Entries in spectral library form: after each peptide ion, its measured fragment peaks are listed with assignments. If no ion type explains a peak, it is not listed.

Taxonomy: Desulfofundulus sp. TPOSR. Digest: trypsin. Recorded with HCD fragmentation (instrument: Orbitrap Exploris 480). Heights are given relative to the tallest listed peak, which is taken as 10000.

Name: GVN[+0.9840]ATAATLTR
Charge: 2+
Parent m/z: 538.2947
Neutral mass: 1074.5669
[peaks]
129.1028  10000 a2
157.0975  1970 b2
159.0773  2278 internal N[+0.9840]A-CO
173.0938  638 internal AT
175.1204  1225 y1
187.0730  1167 internal N[+0.9840]A
187.1083  1085 internal VN[+0.9840]-CO
215.1027  315 internal VN[+0.9840]
270.1107  489 internal N[+0.9840]AT-H2O
276.1690  441 y2
288.1222  615 internal N[+0.9840]AT
315.1677  608 a4
343.1619  294 b4
389.2552  529 y3
393.7309  432 y8-H2O++
451.2426  1521 y9-H2O++
490.3022  1741 y4
529.2817  627 p-H2O++
561.3375  4636 y5
632.3751  4109 y6
733.4234  8784 y7
804.4620  1389 y8
901.4748  1125 b10
919.4886  9712 y9
Probability: 99%

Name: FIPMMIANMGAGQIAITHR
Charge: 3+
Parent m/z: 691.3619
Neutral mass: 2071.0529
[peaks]
120.0816  10000 Imm-F
175.1205  3211 y1
229.1004  4441 internal PM
233.1666  9295 a2
360.1439  4303 internal PMM
413.2278  3501 y3
597.3511  6212 y5
604.6422  2887 y17+++
670.3528  2983 y13++
710.4373  4282 y6
895.5170  4867 y8
906.4650  5102 y17++
1023.5657  5240 y10
1268.6698  3459 y12
Probability: 99%

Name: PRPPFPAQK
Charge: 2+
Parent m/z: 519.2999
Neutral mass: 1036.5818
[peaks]
101.0713  2067 Imm-Q
120.0812  2569 Imm-F
129.1028  5481 y1-H2O
130.0868  2366 y1-NH3
147.1134  5834 y1
195.1139  1022 internal PP
254.1621  7972 b2
257.1615  1949 y2-H2O
258.1456  3601 y2-NH3
275.1725  1809 y2
297.1569  1405 internal PAQ
298.1758  1078 b5++
346.6997  2415 b6++
382.2177  1634 b7++
443.2639  3784 y4
446.2467  1779 b8++
510.7882  3784 p-NH3++
567.3431  2883 a5
595.3373  10000 b5
735.4329  3954 a7
763.4285  9357 b7
784.4388  7887 y7
863.4912  2201 a8
891.4886  4986 b8
Probability: 99%